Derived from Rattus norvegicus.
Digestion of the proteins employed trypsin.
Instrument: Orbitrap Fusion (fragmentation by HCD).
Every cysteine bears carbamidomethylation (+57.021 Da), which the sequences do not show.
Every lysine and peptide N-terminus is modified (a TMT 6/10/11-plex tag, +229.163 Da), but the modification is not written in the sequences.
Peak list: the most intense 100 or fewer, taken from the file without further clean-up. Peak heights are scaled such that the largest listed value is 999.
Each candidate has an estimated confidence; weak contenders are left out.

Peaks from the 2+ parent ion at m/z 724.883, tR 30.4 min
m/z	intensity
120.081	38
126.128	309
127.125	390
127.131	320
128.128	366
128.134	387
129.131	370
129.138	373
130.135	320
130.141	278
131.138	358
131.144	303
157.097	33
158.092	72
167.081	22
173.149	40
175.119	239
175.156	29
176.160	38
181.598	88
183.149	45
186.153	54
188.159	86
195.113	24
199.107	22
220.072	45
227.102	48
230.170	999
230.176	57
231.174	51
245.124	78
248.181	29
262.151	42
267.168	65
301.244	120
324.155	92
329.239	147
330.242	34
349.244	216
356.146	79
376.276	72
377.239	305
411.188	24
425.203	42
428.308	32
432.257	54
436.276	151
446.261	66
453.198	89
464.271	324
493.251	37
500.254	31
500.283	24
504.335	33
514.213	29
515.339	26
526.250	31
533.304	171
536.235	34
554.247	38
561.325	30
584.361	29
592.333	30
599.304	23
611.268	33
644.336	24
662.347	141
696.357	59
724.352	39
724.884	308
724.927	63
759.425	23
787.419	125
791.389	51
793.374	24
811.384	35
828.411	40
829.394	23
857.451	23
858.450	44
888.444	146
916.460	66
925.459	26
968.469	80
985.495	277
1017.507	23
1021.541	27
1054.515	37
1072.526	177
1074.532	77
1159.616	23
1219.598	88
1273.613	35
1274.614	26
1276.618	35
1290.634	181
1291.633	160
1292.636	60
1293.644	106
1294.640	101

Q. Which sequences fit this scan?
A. FSPPEETGLSR
Reliability: very high, 99%
Competing matches: none

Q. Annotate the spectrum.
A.
- immonium F, 120.081
- reporter ion, 126.128
- reporter ion, 127.125
- reporter ion, 127.131
- reporter ion, 128.128
- reporter ion, 128.134
- reporter ion, 129.131
- reporter ion, 129.138
- reporter ion, 130.135
- reporter ion, 130.141
- reporter ion, 131.138
- reporter ion, 131.144
- y1-NH3, 158.092
- y1, 175.119
- int(PP), 195.113
- int(PE-CO), 199.107
- int(PE), 227.102
- cleaved tag, 230.170
- cleaved tag M+1, 231.174
- y2-NH3, 245.124
- y2, 262.151
- int(PPE), 324.155
- a1, 349.244
- int(PEE), 356.146
- b1, 377.239
- int(SPPE), 411.188
- y4, 432.257
- a2, 436.276
- b2-H2O, 446.261
- int(PPEE), 453.198
- b2, 464.271
- y9++, 493.251
- int(PEETG), 514.213
- y5, 533.304
- int(PPEET), 554.247
- b3, 561.325
- int(PPEETG), 611.268
- y6-H2O, 644.336
- y6, 662.347
- precursor++, 724.884
- a5, 759.425
- b5, 787.419
- y7, 791.389
- y8, 888.444
- b6, 916.460
- y9-NH3, 968.469
- y9, 985.495
- b7, 1017.507
- y10-H2O, 1054.515
- y10, 1072.526
- b8, 1074.532

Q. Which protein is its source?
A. MIA SH3 domain ER export factor 3 (Mia3, A0ABK0LMS4), residues 613 to 623; it is shared, with other genes numbering 1.

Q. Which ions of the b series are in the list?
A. b1, b2, b3, b5, b6, b7 and b8.

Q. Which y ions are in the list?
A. y1, y2, y4, y5, y6, y7, y8, y9 and y10.